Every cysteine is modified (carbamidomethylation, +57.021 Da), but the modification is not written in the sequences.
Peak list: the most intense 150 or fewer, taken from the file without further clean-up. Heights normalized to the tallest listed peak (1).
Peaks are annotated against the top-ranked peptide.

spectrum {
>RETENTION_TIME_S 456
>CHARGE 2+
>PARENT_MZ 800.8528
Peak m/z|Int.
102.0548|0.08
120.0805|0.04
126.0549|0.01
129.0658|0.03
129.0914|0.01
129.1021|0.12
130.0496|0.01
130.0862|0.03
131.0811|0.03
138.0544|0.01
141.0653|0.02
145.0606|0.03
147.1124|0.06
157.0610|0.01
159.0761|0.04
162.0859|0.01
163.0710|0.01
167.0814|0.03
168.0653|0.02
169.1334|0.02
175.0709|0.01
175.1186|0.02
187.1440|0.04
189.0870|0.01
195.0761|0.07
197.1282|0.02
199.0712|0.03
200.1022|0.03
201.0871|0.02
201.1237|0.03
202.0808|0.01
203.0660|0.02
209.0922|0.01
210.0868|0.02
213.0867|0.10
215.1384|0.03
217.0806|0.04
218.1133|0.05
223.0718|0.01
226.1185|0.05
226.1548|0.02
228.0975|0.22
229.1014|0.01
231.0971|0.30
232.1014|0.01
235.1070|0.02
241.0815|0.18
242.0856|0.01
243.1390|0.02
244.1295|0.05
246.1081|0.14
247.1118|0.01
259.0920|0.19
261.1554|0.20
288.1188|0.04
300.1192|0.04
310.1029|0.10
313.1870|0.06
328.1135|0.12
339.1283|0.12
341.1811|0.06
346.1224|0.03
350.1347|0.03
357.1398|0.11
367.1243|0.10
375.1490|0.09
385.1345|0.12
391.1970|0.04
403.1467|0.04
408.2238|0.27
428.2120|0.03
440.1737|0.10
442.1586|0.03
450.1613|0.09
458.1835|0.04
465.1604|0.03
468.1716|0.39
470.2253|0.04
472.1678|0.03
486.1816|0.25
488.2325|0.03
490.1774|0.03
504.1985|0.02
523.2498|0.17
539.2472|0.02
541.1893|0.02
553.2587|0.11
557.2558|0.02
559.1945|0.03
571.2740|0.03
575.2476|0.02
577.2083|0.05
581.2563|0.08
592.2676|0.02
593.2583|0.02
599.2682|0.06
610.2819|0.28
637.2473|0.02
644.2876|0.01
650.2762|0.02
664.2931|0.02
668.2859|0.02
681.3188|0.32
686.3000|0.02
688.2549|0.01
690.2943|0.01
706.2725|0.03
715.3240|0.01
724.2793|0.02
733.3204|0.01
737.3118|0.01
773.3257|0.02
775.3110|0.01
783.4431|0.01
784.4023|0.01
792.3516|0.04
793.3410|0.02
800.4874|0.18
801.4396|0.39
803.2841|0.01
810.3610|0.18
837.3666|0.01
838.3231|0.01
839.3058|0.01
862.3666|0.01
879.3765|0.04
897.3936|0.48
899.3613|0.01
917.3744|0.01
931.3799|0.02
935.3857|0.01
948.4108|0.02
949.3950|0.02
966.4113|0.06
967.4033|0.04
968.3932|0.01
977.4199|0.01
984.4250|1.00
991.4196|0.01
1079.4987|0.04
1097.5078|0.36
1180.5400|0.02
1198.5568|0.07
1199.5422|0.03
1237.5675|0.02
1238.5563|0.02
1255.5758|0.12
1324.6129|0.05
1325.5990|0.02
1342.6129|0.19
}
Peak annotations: y1 +K 147.1124; y2 +N 261.1554; y3 +F 408.2238; y4 +D 523.2498; y5 +S 610.2819; y6 +A 681.3188; y7 +E 810.3610; y8 +S 897.3936; y9 +S 984.4250; y10 +L 1097.5078; y11 +T 1198.5568; y12 +G 1255.5758; y13 +S 1342.6129; b2 +EE 259.0920; b3 +S 346.1224; b4 +G 403.1467; b10 991.4196; y1-18 129.1021; y1-17 130.0862; y2-17 244.1295; y3-17 391.1970; y5-18 592.2676; y5-17 593.2583; y6-17 664.2931; y7-17 793.3410; y8-18 879.3765; y9-18 966.4113; y10-18 1079.4987; y11-18 1180.5400; y12-18 1237.5675; b2-18 241.0815; b3-18 328.1135; b4-18 385.1345; b5-18 486.1816; b6-18 599.2682; b7-18 686.3000; b8-18 773.3257; a1 102.0548; a2 231.0971; a4 375.1490; internal GT-28 131.0811; internal GT-18 141.0653; internal SG 145.0606; internal SS-18 157.0610; internal GT 159.0761; internal SS 175.0709; internal TL-28 187.1440; internal ES-28 189.0870; internal TL-18 197.1282; internal ES-18 199.0712; internal EA 201.0871; internal LS 201.1237; internal SD 203.0660; internal TL 215.1384; internal ES 217.0806; internal SGT-18 228.0975; internal SGT 246.1081; internal SEA 288.1188; internal SDF 350.1347; immonium F 120.0805; internal SGT-18 iso1 229.1014; a2 iso1 232.1014; b2-18 iso1 242.0856; internal SGT iso1 247.1118
Match: EESGTLSSEASDFNK
Confidence in the match: high, 99%
Mods: none
Elemental formula: C65H101N17O30
Precursor mass error: +0.6 ppm
Matched intensity: 65%
Backbone bonds with an ion: 13 of 14
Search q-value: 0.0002
Order not fixed by the main ion series: none

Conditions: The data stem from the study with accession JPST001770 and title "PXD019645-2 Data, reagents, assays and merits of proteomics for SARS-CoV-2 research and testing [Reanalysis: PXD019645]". The digesting enzyme was trypsin. Data were collected on Orbitrap Fusion Lumos.